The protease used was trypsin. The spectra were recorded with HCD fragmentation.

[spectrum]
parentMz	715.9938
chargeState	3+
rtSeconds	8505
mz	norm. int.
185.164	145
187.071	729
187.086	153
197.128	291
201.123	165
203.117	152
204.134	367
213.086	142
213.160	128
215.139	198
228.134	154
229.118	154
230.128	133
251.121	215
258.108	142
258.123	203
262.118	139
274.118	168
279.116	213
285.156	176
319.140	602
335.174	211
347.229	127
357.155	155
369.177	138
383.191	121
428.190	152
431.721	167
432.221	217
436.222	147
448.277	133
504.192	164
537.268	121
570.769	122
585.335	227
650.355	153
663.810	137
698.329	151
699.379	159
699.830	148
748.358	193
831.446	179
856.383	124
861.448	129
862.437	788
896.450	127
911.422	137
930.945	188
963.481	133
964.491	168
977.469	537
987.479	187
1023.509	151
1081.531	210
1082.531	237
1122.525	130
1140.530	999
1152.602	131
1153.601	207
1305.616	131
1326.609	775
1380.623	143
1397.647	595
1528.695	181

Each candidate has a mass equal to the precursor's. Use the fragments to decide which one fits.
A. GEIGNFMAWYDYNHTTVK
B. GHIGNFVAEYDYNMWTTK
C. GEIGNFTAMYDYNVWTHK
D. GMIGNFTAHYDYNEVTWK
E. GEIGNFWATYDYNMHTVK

A, peptide GEIGNFMAWYDYNHTTVK. Matches (b and y ions) = 14 for A, 0 for B, 2 for C, 0 for D and 3 for E.

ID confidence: 0.99
Peaks accounted for:
mz,ion
1140.530,y(9)
862.437,y(7)
1326.609,y(10)
187.071,b(2)
319.140,int GNF
1397.647,y(11)
977.469,y(8)
585.335,y(5)
432.221,int IGNF
251.121,int FM-CO
279.116,int FM
258.123,int AW
1528.695,y(12)
285.156,int IGN
431.721,y(7)(2+)
201.123,int TV
699.379,y(6)
1380.623,y(11)-NH3
262.118,int NF
663.810,y(10)(2+)
230.128,int AW-CO
448.277,y(4)
1122.525,y(9)-H2O
347.229,y(3)
570.769,y(9)(2+)